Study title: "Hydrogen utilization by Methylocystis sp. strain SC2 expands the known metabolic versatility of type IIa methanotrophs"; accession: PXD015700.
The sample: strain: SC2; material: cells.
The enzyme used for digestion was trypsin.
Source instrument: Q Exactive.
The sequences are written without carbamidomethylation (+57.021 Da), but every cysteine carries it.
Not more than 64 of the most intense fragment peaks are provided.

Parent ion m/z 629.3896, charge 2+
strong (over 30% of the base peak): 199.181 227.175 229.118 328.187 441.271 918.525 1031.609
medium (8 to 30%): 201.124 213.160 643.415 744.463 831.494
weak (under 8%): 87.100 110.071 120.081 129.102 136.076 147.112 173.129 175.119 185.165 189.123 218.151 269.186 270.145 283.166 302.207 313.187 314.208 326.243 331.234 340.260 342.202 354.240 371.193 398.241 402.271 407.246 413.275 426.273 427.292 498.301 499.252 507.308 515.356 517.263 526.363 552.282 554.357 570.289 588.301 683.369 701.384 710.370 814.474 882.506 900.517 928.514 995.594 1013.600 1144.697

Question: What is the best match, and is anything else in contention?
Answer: LILSSTGALALAK (prob. 0.99)

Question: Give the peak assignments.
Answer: 129.102 [y1-H2O]; 147.112 [y1]; 199.181 [a2]; 201.124 [y2-NH3]; 218.151 [y2]; 227.175 [b2]; 313.187 [GALA internal]; 314.208 [y3-NH3]; 331.234 [y3]; 340.260 [b3]; 402.271 [y4]; 407.246 [y9-H2O(2+)]; 427.292 [b4]; 507.308 [y11-H2O(2+)]; 515.356 [y5]; 643.415 [y7]; 744.463 [y8]; 814.474 [y9-NH3]; 831.494 [y9]; 900.517 [y10-H2O]; 918.525 [y10]; 1013.600 [y11-H2O]; 1031.609 [y11]; 1144.697 [y12]

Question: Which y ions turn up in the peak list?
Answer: y1, y2, y3, y4, y5, y7, y8, y9, y10, y11 and y12.

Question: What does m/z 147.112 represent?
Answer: Ion y1 is the peak at m/z 147.112: the last residue (K), charge 1+.